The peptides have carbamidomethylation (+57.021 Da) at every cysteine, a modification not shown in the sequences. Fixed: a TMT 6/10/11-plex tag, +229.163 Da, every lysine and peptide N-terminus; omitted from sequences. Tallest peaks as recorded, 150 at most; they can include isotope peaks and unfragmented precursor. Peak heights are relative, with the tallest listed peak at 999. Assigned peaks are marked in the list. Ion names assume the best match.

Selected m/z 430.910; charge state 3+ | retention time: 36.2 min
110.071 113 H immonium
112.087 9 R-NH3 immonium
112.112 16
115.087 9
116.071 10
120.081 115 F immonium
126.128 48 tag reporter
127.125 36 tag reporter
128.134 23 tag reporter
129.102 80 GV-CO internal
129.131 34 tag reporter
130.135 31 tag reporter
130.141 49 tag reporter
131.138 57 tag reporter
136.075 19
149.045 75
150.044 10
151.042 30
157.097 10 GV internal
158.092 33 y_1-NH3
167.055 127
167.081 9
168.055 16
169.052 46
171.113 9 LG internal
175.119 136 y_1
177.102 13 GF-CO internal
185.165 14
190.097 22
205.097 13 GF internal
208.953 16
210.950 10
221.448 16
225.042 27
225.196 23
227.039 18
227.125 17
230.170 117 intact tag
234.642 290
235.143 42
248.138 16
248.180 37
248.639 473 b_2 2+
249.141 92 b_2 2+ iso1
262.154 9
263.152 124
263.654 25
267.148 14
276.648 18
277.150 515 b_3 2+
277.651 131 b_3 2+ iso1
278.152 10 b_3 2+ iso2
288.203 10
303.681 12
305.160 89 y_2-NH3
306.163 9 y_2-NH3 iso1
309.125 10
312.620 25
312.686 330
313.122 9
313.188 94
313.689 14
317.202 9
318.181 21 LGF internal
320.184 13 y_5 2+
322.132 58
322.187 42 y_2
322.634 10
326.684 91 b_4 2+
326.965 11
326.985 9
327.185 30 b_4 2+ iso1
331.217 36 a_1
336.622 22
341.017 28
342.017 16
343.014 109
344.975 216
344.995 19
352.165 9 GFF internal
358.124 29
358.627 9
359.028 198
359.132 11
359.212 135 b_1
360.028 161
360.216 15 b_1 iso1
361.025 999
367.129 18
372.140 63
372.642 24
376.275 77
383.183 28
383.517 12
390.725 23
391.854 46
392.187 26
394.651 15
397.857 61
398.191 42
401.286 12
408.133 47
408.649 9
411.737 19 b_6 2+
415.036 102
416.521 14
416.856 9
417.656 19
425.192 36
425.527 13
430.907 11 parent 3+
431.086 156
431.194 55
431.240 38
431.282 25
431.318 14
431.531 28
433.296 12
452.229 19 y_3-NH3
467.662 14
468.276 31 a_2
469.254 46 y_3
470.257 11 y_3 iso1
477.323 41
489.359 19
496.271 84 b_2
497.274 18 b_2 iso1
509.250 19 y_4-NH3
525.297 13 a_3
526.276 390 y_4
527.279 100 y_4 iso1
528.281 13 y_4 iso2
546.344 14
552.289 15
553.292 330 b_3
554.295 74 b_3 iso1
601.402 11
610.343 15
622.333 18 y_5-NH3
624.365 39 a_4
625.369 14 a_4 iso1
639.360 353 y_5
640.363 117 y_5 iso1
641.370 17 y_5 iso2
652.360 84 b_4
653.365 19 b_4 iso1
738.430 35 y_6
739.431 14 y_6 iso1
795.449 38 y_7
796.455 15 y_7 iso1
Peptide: EHGVLGFFR - 99%
Share of listed intensity explained: 49%
Bond coverage: 8 of 8
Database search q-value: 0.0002
Order not fixed by the main ion series: none

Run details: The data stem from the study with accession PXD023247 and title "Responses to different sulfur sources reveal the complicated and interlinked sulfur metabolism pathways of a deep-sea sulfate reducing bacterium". Species: Oceanidesulfovibrio marinus. Recorded for this sample: run type: fraction series; strain: CS1; material: cells. The digest was prepared with trypsin. Note that the data were acquired on Q Exactive Plus with HCD fragmentation.